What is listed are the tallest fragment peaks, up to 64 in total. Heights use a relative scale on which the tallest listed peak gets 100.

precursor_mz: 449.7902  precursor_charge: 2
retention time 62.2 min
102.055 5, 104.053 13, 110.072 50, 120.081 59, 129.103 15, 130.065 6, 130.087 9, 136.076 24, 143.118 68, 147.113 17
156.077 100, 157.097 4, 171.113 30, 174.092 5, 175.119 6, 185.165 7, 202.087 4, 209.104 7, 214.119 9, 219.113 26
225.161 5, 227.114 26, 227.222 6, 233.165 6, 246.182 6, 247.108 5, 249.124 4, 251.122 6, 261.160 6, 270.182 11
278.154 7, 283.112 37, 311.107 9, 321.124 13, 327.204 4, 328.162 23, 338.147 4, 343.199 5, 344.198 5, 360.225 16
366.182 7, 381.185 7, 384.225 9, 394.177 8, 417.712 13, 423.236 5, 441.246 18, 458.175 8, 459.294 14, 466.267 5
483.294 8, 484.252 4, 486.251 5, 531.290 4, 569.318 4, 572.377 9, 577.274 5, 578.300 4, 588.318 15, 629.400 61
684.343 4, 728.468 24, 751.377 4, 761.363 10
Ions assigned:
147.11	y1 +K
246.18	y2 +V
360.23	y3 +N
459.29	y4 +V
572.38	y5 +L
629.40	y6 +G
728.47	y7 +V
171.11	b2 +GL
270.18	b3 +V
327.20	b4 +G
129.10	y1-H2O
130.09	y1-NH3
343.20	y3-NH3
143.12	a2
384.23	internal GLVN
Possible sequences:
  GLVGLVNVK, near certain, 99%
Modified residues: none | Formula: C41H75N11O11 | Calculated mass: 897.5648 Da | Precursor mass error: +1.2 ppm | Cleavages seen: 7 of 8 | Organism: Danio rerio | Order not fixed by the main ion series: G1-L2

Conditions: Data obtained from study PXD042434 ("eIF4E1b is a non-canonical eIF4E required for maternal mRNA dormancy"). The biological source of the sample is Danio rerio. For digestion, trypsin was used. For these spectra the fragmentation method was HCD.